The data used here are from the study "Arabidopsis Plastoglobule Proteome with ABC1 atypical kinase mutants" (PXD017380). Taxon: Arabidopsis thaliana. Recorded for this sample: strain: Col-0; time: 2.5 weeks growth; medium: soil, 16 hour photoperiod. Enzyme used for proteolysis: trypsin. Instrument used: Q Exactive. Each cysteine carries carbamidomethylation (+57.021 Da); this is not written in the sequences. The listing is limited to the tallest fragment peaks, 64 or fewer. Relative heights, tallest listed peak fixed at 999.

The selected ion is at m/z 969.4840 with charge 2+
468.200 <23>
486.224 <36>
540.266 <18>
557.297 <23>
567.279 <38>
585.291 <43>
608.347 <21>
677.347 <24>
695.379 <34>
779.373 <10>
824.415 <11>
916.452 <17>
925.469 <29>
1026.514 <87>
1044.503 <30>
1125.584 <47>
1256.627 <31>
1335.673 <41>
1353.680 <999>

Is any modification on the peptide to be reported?
Modifications to report: none.

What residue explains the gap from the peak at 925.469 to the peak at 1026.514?
They sit 101.045 apart, and that matches threonine (T) (residue mass 101.048).

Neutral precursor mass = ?
Mass (neutral) 1936.953 Da, computed as (m/z − 1.00728) × 2.

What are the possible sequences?
ELENVPMVTTESGLQYK (prob. 99%)

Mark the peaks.
b4 486.224, a5 557.297, b5-H2O 567.279, b5 585.291, y5 608.347, y12^2+ 677.347, y6 695.379, y7 824.415, y8 925.469, y9 1026.514, y10 1125.584, y11 1256.627, y12-H2O 1335.673, y12 1353.680